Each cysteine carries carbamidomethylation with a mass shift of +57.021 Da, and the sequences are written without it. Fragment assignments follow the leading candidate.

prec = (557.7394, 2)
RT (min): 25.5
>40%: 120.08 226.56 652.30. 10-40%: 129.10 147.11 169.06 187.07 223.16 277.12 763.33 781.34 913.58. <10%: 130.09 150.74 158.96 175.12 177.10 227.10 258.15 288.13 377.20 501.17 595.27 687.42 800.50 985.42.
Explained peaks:
  147.11 y1+ +K
  377.20 y3+ +TE
  595.27 y5+ +SM
  652.30 y6+ +G
  781.34 y7+ +E
  187.07 b2+ +EG
  129.10 y1-H2O+
  130.09 y1-NH3+
  258.15 y2-H2O+
  763.33 y7-H2O+
  169.06 b2-H2O+
  277.12 int. FE
  120.08 F immonium
Leading candidate: EGFEGSMTEK
Estimated probability: 99%
Competing matches: nothing close
Mods: none | Chemical formula: C46H71N11O19S | Calculated monoisotopic mass: 1113.4648 Da | Matched intensity: 67% | Precursor neutral mass: 1113.464 Da | Order taken from the database: E1-G2, S6-M7, T8-E9

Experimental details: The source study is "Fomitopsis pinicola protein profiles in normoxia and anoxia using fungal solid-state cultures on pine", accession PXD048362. The sample is from Fomitopsis pinicola. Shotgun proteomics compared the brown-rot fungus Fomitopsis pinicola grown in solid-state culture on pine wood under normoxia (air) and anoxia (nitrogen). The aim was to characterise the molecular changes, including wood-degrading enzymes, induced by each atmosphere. Protease used: trypsin. Instrument: Orbitrap Exploris 480.